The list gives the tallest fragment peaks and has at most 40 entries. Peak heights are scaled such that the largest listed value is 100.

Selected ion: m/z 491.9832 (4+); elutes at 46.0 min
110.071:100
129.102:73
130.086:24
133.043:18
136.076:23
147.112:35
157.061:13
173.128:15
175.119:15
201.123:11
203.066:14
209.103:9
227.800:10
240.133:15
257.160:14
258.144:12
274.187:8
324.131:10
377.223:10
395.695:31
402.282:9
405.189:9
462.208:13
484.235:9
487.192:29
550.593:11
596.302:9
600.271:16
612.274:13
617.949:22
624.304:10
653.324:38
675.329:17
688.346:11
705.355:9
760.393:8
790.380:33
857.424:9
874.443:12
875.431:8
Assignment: LSDC(cam)NKENTLHGYGTQK (confidence 99%)
Formula: C81H129N25O30S
Monoisotopic mass: 1963.9058 Da
Error: -1.1 ppm
Matched intensity: 67%
Organism: Mus musculus
Peak annotations:
  147.112 y1
  596.302 y5
  653.324 y6
  790.380 y7
  395.695 y7^2+
  624.304 y11^2+
  688.346 y12^2+
  550.593 y14^3+
  617.949 y16^3+
  201.123 b2
  129.102 y1-H2O
  130.086 y1-NH3
  257.160 y2-H2O
  258.144 y2-NH3
  173.128 a2
  203.066 internal SD
  110.071 imm(H)
  133.043 imm(C(cam))
  136.076 imm(Y)

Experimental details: The sample originates from Mus musculus. The proteins underwent trypsin digestion. Precursors were fragmented using HCD; instrument: Orbitrap Exploris 480.